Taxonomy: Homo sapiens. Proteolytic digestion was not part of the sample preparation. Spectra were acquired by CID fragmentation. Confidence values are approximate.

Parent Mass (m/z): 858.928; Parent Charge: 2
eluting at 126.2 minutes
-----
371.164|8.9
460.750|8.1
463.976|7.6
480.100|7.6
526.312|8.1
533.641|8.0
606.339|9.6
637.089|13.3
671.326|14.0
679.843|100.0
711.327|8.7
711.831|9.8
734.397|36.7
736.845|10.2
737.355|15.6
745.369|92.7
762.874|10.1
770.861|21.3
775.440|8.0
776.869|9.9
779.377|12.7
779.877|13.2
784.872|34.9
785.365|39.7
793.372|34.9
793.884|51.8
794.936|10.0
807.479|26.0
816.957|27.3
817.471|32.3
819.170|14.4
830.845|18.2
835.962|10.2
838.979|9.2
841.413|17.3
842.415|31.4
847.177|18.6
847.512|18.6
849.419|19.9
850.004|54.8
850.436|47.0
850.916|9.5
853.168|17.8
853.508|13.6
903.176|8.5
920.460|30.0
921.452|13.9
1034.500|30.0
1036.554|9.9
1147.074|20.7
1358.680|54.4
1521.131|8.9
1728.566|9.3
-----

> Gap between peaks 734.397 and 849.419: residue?
A gap of 115.022 fits aspartate (D), residue mass 115.027.

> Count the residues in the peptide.
A total of 15 residues.

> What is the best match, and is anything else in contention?
LNMPNLNADQRNGFI
ID confidence: 99%
Lower-ranked matches: nothing close

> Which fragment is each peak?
{"y12²⁺": 679.843, "y13²⁺": 745.369, "y12": 1358.680, "y14-NH3²⁺": 793.884, "b8-H2O": 850.436, "y6": 734.397, "b14²⁺": 793.372, "b14-NH3²⁺": 784.872, "y8": 920.460, "y9": 1034.500, "y7": 849.419, "y12-NH3²⁺": 671.326, "b7-H2O": 779.377, "y13-NH3²⁺": 736.845, "b13-NH3²⁺ isotope": 711.831, "y5": 606.339, "b13-NH3²⁺": 711.327}